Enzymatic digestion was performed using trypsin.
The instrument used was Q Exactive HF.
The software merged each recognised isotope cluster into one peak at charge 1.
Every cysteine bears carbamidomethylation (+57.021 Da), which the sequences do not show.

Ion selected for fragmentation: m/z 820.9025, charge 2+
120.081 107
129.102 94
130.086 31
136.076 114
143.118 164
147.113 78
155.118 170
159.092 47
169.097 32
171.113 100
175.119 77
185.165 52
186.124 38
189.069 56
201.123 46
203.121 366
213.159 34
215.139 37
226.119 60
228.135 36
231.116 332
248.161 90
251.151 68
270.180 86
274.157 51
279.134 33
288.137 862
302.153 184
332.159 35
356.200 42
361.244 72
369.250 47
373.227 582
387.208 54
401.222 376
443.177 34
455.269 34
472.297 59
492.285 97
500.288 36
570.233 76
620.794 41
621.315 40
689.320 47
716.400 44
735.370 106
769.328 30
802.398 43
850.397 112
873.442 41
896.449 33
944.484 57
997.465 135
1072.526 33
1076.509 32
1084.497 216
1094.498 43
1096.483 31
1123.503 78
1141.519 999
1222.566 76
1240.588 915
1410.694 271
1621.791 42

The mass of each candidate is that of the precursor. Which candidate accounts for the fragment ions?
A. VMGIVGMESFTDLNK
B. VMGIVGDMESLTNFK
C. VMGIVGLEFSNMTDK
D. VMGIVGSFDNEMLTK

Select D (VMGIVGSFDNEMLTK).

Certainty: 0.99
Ions assigned:
147.113	y1+ +K
248.161	y2+ +T
361.244	y3+ +L
492.285	y4+ +M
735.370	y6+ +NE
850.397	y7+ +D
997.465	y8+ +F
1084.497	y9+ +S
1141.519	y10+ +G
1240.588	y11+ +V
620.794	y11++
1410.694	y13+ +GI
231.116	b2+ +VM
288.137	b3+ +G
401.222	b4+ +I
500.288	b5+ +V
129.102	y1-H2O+
130.086	y1-NH3+
1123.503	y10-H2O+
1222.566	y11-H2O+
203.121	a2+
373.227	a4+
472.297	a5+
143.118	int GI-CO
171.113	int GI
185.165	int IV-CO
189.069	int MG
213.159	int IV
215.139	int LT
270.180	int GIV
302.153	int MGI
120.081	Imm-F